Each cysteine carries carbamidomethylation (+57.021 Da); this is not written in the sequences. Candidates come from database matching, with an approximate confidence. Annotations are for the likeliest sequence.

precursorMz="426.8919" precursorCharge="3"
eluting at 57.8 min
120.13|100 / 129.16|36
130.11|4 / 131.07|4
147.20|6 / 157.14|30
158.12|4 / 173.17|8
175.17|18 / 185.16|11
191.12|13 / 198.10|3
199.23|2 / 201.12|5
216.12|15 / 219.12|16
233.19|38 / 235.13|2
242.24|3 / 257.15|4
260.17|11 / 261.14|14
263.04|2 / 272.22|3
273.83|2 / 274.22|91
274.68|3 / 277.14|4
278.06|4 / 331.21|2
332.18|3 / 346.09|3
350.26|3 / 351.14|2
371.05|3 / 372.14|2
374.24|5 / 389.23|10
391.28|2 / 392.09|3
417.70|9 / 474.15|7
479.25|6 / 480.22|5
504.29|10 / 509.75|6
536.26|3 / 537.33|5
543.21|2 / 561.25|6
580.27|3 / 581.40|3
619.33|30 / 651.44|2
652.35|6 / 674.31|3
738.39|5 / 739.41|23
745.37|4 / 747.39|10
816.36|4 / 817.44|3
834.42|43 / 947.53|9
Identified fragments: y1 +R (175.17); y2 +V (274.22); y3 +D (389.23); y4 +D (504.29); y5 +D (619.33); y6 +K (747.39); y6^2 (374.24); y7 +S (834.42); y7^2 (417.70); y8 +L (947.53); y9^2 +A (509.75); b2 +LF (261.14); b3 +A (332.18); y1-H2O (157.14); y2-NH3 (257.15); a2 (233.19); F immonium (120.13)
Best hit: LFALSKDDDVR
Estimated confidence: secure, 99%
Chemical formula: C56H91N15O19; Share of listed intensity explained: 61%; Backbone bonds with an ion: 9 of 10; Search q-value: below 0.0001; Neutral mass: 1277.654 Da; Stretches of unproven order: L1-F2

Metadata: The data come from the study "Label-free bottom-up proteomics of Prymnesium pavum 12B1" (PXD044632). Source species: Prymnesium parvum. Recorded for this sample: strain: 12B1; material: lyophilized cell pellet; extract: tryptic peptides (urea/SDS lysate). Peptides were generated by digestion with trypsin. Acquisition: HCD on Orbitrap Fusion. Fragments were measured at unit resolution, so match them within 0.5 m/z.